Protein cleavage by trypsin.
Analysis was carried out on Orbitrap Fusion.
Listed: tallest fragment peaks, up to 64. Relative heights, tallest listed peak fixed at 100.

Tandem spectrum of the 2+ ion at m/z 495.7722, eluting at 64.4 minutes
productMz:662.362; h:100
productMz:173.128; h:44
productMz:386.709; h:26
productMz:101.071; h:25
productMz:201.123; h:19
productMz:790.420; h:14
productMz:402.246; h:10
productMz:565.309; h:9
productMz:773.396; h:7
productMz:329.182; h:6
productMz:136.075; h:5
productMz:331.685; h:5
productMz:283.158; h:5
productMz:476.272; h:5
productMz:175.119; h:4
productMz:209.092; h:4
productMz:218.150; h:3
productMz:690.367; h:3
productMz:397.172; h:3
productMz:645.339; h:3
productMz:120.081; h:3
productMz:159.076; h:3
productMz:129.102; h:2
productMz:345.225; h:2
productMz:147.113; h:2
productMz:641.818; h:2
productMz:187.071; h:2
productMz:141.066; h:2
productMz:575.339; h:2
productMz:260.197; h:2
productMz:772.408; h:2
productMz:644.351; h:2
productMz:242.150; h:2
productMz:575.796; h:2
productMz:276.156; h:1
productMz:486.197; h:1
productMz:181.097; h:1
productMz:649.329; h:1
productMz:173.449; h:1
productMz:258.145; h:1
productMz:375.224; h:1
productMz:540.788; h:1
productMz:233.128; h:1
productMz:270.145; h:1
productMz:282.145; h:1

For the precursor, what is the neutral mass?
Subtract 1.00728 from the m/z and multiply the result by 2: 989.530 Da.

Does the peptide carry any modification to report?
No, there is none to report.

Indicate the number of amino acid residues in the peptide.
Length: 9 residues.

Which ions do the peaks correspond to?
175.119 y1 | 345.225 y3 | 402.246 y4 | 565.309 y5 | 283.158 y5^2 | 662.362 y6 | 331.685 y6^2 | 790.420 y7 | 201.123 b2 | 329.182 b3 | 645.339 y6-NH3 | 773.396 y7-NH3 | 173.128 a2 | 242.150 int(LQ) | 101.071 imm(Q) | 136.075 imm(Y)

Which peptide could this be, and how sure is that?
SLQPYGGIR (confidence 99%)

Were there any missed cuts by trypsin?
The peptide contains none.

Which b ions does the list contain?
b2 and b3.

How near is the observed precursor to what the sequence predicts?
The deviation from the calculated m/z of 495.7720 is +0.4 ppm.